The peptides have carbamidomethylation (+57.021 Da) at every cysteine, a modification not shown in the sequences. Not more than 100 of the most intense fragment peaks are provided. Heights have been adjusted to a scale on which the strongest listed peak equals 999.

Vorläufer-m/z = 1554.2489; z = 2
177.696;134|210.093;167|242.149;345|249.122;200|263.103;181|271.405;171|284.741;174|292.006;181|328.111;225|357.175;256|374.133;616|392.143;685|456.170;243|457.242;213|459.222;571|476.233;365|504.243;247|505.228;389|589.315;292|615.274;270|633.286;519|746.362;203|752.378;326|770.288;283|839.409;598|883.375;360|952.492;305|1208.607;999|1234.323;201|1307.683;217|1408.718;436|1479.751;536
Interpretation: EFDIQIPDDQAENIATVGQAISYIEEAK, very likely
Formula: C136H211N33O50 | Theoretical neutral mass: 3106.4983 Da | Explained intensity: 77% | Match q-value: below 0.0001 | Organism: Flavobacterium johnsoniae | Order not fixed by the main ion series: E1-D3, P7-I14, G18-A20, E25-K28
Peak assignments: y4 at 476.233; y5 at 589.315; y6 at 752.378; y7 at 839.409; y8 at 952.492; y11 at 1208.607; y12 at 1307.683; y13 at 1408.718; y14 at 1479.751; b3 at 392.143; b4 at 505.228; b5 at 633.286; b6 at 746.362; b3-H2O at 374.133; b5-H2O at 615.274; a2 at 249.122; int(IQ) at 242.149; int(FD) at 263.103; int(PDD) at 328.111; int(DIQ) at 357.175; int(PDDQ) at 456.170; int(FDIQ) at 504.243

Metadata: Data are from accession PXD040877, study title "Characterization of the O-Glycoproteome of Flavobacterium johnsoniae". Sample species: Flavobacterium johnsoniae UW101. Sample details: strain: UW101; material: soluble fraction; extract: SDS-PAGE gel bands, trypsin digest. The proteins had been digested by trypsin. The instrument in this experiment was Orbitrap Fusion Lumos.